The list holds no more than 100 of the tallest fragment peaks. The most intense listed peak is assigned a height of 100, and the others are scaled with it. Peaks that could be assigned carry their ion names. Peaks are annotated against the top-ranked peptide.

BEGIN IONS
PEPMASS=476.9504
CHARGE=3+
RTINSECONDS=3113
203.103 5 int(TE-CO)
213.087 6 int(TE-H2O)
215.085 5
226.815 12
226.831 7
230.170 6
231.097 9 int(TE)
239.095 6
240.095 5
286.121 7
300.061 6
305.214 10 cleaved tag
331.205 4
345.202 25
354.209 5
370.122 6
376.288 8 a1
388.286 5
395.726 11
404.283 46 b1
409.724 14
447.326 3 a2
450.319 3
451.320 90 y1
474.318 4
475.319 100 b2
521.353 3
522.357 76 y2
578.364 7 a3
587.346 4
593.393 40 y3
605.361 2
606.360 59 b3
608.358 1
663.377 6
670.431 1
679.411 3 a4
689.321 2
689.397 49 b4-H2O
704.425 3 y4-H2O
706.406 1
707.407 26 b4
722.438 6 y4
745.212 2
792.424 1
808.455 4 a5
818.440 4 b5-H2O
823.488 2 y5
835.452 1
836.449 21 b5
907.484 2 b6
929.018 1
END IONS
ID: (tmtpro)-VAMTEAAK(tmtpro) (99%)
Mods: a TMTpro tag on the N-terminus and a TMTpro tag on K8; Calculated mass: 1427.8303 Da; Explained intensity: 79%; Bond coverage: 7 of 7; Measured neutral mass: 1427.829 Da; Stretches of unproven order: none

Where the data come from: The protease used was trypsin. The mass spectrometer was Orbitrap Fusion Lumos.